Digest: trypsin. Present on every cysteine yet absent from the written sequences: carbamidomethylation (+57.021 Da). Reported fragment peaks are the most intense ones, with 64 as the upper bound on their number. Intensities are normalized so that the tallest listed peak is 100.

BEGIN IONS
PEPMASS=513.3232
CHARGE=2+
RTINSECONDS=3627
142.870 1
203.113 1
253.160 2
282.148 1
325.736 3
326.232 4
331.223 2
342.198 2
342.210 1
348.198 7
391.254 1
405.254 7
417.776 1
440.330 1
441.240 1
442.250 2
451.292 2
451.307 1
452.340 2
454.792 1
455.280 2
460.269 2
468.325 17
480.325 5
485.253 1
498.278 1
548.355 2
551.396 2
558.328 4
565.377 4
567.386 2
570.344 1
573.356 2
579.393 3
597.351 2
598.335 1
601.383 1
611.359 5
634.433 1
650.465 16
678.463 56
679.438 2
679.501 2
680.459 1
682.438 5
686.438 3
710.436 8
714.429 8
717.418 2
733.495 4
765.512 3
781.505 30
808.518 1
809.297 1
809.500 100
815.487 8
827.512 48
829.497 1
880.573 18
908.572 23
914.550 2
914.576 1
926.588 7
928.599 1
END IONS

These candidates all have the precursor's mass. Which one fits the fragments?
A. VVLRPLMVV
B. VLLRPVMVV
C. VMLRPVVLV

Option A: VVLRPLMVV. Per candidate, the matched b and y ions number 12 for A, 8 for B and 4 for C.

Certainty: 99%
Fragment annotation:
809.500 → b7
678.463 → b6
827.512 → y7
781.505 → a7
908.572 → b8
880.573 → a8
468.325 → b4
650.465 → a6
714.429 → y6
348.198 → y3
926.588 → y8
405.254 → b7²⁺
480.325 → int LRPL
558.328 → y5
565.377 → b5
455.280 → y8-NH3²⁺
331.223 → b6-NH3²⁺
548.355 → b5-NH3
454.792 → b8²⁺
440.330 → a4